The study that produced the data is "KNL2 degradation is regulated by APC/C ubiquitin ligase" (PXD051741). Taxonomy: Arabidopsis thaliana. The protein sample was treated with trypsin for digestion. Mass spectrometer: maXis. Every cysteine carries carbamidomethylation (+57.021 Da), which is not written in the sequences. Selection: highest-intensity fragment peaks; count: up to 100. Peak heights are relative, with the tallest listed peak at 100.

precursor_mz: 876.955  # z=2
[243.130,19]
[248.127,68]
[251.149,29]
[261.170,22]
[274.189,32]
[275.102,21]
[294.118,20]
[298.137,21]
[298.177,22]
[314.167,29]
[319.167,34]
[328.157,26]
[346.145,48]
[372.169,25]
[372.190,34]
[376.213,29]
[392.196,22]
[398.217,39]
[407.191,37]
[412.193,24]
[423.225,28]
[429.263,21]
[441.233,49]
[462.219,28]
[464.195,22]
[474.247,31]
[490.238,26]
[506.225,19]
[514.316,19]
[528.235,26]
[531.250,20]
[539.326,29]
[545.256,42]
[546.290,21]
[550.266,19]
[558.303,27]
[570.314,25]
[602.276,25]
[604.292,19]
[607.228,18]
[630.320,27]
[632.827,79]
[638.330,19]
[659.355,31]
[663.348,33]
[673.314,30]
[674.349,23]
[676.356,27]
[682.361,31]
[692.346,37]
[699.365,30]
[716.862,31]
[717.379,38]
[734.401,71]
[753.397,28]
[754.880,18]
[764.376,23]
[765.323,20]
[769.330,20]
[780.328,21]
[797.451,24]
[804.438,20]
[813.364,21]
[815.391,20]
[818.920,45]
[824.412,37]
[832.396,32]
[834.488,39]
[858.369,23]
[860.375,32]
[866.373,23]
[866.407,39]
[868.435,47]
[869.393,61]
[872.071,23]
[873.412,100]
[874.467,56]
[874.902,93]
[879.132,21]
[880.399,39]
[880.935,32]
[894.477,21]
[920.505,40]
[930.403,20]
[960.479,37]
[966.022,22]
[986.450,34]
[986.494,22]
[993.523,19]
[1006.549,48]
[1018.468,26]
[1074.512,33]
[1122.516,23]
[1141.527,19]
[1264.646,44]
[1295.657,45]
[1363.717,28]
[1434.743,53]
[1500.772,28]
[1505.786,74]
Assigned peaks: 248.13 [y2], 319.17 [y3], 372.19 [y4-H2O], 423.23 [b4-H2O], 441.23 [b4], 734.40 [b7], 815.39 [y8-H2O], 868.44 [precursor-NH3++], 920.51 [b9], 1264.65 [b12], 1295.66 [y13-NH3], 1363.72 [b13], 1434.74 [b14], 1505.79 [b15]
Best hit: LPTEPPVVSSQEVAATQ
Confidence in the match: 0.85
Chemical formula: C76H125N19O28
Calculated mass: 1751.8941 Da
Cleavages seen: 7 of 16
Peptide ends: one end was not made by the enzyme